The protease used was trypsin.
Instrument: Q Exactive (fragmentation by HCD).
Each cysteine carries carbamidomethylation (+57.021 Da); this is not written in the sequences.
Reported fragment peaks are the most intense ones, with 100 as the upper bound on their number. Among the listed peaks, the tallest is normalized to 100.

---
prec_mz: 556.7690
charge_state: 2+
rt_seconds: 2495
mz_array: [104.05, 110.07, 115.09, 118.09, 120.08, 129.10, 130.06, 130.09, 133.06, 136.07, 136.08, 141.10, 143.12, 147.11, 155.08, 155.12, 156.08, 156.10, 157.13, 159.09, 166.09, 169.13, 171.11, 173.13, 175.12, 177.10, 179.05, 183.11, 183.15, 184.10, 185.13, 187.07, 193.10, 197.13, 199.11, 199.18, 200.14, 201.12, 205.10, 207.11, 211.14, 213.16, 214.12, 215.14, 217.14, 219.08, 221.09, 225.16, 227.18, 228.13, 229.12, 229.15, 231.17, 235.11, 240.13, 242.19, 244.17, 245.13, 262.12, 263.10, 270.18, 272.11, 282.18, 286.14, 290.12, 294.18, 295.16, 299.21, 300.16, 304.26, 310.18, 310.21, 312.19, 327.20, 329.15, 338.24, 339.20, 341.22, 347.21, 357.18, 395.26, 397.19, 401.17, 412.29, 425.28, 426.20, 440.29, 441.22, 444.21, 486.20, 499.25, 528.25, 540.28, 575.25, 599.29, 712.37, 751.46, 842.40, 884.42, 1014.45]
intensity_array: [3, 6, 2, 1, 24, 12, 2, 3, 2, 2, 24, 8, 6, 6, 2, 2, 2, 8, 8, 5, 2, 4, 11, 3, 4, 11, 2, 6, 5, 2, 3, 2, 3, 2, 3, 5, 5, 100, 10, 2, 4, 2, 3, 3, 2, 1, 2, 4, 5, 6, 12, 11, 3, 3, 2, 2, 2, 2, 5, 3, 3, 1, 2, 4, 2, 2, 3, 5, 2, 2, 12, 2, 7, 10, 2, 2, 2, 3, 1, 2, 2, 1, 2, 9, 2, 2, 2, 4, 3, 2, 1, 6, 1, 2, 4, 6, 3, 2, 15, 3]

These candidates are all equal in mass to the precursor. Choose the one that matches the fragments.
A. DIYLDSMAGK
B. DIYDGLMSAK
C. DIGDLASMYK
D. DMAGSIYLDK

C, namely DIGDLASMYK. Tally of matched b and y ions: 4 for A, 4 for B, 11 for C and 3 for D.

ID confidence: 99%
Identified fragments:
y1 147.11
y2 310.18
y3 441.22
y4 528.25
y5 599.29
y6 712.37
y8 884.42
y9 2+ 499.25
b2 229.12
b3 286.14
b4 401.17
y1-H2O 129.10
y1-NH3 130.09
a2 201.12
internal ASM-H2O 272.11
internal ASM 290.12
internal DLA 300.16
internal GDLA 357.18
imm(M) 104.05
imm(Y) 136.08